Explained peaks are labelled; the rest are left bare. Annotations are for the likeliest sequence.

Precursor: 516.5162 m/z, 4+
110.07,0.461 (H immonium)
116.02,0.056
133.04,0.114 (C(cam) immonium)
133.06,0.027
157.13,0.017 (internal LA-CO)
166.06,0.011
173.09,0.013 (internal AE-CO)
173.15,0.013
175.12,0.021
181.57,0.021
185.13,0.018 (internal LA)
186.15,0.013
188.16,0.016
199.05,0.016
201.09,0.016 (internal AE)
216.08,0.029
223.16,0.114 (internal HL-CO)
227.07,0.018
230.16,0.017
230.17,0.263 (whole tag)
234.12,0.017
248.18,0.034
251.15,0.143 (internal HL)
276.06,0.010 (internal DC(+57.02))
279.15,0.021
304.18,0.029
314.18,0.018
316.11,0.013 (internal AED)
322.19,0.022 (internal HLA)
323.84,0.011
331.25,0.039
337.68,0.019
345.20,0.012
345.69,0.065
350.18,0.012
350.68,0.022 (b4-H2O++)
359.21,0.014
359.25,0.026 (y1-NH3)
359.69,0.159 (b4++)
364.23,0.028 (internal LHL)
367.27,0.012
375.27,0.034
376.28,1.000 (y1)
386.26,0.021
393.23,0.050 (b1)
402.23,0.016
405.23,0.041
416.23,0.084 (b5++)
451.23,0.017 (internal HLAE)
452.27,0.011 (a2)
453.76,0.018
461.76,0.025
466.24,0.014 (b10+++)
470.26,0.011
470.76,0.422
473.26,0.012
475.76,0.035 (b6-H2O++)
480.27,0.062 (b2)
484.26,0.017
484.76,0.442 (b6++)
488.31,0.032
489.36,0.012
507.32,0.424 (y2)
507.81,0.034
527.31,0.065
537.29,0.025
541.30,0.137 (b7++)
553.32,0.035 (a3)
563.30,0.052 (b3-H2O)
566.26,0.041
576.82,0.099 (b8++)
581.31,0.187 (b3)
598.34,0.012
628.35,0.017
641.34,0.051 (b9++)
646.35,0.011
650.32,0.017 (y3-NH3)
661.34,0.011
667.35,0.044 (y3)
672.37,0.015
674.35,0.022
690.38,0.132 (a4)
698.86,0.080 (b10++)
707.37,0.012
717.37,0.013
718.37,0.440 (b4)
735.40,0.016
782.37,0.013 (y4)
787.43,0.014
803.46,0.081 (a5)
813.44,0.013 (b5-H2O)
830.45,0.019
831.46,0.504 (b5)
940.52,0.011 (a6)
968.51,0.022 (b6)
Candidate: (+229.16)-YSTHLHLAEDC(+57.02)MK(+229.16)
Est. probability: 0.99
Precursor mass error: -1.2 ppm | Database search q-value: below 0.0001 | Species: Mus musculus | Measured neutral mass: 2062.036 Da | Order taken from the database: none

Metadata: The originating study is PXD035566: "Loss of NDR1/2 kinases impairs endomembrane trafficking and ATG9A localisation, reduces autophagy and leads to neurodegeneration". Source organism: Mus musculus. The sample: strain: C57BL/6J background; material: hippocampus; time: postnatal day 20; extract: total proteome (phospho-enrichment flow-through), high-pH reversed-phase fraction; tmt mix: 5 control and 5 Ndr1/2 double knockout hippocampi; fraction: high-pH fraction 4. Proteolysis: trypsin. The mass spectrometer used was Orbitrap Eclipse, with HCD as the fragmentation method.